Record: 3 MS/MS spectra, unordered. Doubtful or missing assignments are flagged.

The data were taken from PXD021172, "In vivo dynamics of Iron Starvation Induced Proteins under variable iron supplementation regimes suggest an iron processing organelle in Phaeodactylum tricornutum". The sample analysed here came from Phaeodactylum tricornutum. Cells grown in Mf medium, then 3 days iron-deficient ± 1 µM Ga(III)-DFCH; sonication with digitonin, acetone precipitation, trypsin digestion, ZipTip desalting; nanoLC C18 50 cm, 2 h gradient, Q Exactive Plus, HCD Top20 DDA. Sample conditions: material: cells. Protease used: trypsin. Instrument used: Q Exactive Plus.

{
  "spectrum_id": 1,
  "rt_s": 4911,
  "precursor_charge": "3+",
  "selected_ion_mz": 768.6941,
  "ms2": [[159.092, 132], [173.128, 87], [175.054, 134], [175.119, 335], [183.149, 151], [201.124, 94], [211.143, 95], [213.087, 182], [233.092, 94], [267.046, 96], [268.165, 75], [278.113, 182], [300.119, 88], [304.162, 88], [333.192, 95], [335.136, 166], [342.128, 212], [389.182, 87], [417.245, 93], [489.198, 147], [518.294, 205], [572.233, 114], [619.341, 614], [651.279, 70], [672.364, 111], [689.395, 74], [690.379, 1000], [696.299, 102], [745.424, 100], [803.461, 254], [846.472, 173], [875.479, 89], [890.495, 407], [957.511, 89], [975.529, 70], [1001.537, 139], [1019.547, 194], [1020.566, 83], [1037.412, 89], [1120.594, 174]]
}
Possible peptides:
#1 YNGVDFPDEFTESLATTLER | 0.75
Labelled peaks: 173.128: internal-SL-CO, 175.119: y1, 201.124: internal-SL, 213.087: internal-PD, 278.113: b2, 304.162: y2, 335.136: b3, 342.128: internal-PDE, 417.245: y3, 489.198: internal-FPDE, 518.294: y4, 619.341: y5, 672.364: y6-H2O, 690.379: y6, 696.299: b6, 803.461: y7, 890.495: y8, 1037.412: b9, 1120.594: y10

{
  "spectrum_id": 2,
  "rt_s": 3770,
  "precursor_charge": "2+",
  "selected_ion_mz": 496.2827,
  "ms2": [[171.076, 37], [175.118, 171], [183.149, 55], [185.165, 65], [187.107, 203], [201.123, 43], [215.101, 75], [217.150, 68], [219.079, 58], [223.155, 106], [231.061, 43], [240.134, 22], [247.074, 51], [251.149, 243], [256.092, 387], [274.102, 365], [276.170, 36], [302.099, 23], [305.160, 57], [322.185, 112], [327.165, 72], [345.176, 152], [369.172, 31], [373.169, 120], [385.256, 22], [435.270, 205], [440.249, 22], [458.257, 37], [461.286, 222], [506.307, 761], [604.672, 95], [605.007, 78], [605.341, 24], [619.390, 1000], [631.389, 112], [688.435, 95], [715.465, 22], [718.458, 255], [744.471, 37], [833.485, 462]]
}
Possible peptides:
#1 DTGVLALFR | 0.75
Labelled peaks: 175.118: y1, 256.092: b3-H2O, 274.102: b3, 305.160: y2-NH3, 322.185: y2, 345.176: a4, 373.169: b4, 435.270: y3, 506.307: y4, 619.390: y5, 718.458: y6

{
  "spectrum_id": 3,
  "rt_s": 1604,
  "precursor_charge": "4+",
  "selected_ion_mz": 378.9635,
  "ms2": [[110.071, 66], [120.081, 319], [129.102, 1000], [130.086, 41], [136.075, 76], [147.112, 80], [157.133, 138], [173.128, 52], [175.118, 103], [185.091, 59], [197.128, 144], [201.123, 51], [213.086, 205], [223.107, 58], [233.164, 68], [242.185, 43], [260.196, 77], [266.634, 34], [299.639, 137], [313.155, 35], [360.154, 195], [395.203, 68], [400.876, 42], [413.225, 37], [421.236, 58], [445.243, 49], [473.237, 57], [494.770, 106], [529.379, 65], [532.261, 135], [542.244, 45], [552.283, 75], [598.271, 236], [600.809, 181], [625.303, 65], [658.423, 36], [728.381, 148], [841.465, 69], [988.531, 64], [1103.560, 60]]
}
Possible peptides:
#1 ALKPDVIIMHGYR | 0.75
Labelled peaks: 110.071: H immonium, 136.075: Y immonium, 157.133: a2, 175.118: y1, 197.128: b4-NH3^2+, 266.634: y4^2+, 395.203: y3, 400.876: y10^3+, 445.243: y7^2+, 494.770: y8^2+, 532.261: y4, 552.283: y9^2+, 600.809: y10^2+, 988.531: y8, 1103.560: y9